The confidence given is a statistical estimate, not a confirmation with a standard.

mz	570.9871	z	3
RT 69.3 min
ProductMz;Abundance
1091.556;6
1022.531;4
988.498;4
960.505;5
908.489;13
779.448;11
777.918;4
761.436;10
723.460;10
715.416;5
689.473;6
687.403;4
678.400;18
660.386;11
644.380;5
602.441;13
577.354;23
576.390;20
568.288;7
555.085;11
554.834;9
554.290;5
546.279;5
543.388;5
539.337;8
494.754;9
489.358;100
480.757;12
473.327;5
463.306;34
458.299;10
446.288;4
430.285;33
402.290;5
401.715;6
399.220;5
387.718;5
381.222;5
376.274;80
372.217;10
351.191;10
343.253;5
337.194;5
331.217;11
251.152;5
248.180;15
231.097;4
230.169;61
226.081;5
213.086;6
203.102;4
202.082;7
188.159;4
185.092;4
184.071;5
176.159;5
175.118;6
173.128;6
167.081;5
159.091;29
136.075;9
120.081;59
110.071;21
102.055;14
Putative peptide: [TMT6plex]-RDAETWFLSK[TMT6plex] - almost certain, 99%
Formula: C73[13C]8H125N17[15N]2O21 | Calculated monoisotopic mass: 1709.9507 Da | Mass error: -6.5 ppm | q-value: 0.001 | Protein's organism: Homo sapiens | Measured neutral mass: 1709.939 Da
Peak identities: 102.055 (E immonium); 120.081 (F immonium); 159.091 (W immonium); 230.169 (tag ion); 251.152 (b2²⁺); 351.191 (b4²⁺); 376.274 (y1); 401.715 (b5²⁺); 463.306 (y2); 494.754 (b6²⁺); 568.288 (b7²⁺); 576.390 (y3); 723.460 (y4); 960.505 (a6); 988.498 (b6)

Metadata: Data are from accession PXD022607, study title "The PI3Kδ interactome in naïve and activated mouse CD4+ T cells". organism=Mus musculus. Experimental condition: material: CD4+ T cell blasts; extract: streptavidin affinity purification; mixed: p110δ-AviTag vs control pull-down, unstimulated vs TCR-stimulated. For digestion, trypsin was used. Fragmentation was carried out by HCD, with Q Exactive Plus as the instrument.